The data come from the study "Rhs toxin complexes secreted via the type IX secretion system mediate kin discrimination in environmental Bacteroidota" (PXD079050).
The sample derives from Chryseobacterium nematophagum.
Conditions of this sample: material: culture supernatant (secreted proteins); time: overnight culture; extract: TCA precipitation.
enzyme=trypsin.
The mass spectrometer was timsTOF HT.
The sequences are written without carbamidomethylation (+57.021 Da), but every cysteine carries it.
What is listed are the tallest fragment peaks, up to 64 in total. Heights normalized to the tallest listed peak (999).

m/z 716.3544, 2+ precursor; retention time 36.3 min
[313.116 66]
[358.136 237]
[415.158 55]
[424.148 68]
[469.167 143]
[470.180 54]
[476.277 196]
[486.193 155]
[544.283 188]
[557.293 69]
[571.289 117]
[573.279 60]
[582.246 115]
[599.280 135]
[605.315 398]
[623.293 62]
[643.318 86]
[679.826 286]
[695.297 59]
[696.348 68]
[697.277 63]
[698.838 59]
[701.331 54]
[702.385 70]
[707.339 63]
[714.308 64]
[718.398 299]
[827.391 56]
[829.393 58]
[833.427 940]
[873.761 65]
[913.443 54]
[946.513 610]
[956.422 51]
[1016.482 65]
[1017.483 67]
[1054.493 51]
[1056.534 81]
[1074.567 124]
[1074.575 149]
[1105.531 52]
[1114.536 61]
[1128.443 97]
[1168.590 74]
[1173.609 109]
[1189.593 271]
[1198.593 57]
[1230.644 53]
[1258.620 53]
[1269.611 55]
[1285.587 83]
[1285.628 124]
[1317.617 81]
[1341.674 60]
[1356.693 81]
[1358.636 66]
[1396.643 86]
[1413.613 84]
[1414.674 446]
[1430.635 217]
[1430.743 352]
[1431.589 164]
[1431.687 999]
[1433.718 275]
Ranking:
  AGNDQIDIESLEK [0.99]
Calculated mass: 1430.6889 Da; Precursor error: +3.7 ppm; Cleavages seen: 8 of 12; Protein match: Exodeoxyribonuclease III (xth, A0A3M7L967); Protein's organism: Chryseobacterium nematophagum; Measured neutral mass: 1430.694 Da; Residues whose order the peaks leave open: A1-N3, S10-E12
Marked peaks: {"476.277": "y4", "605.315": "y5", "718.398": "y6", "833.427": "y7", "946.513": "y8", "1074.567": "y9", "1189.593": "y10", "358.136": "b4", "486.193": "b5", "599.280": "b6", "714.308": "b7", "827.391": "b8", "956.422": "b9", "1285.587": "b12", "1285.628": "y11-18", "643.318": "y11-18^2", "469.167": "b5-17", "582.246": "b6-17", "697.277": "b7-17", "707.339": "precursor-18^2", "415.158": "int GNDQ"}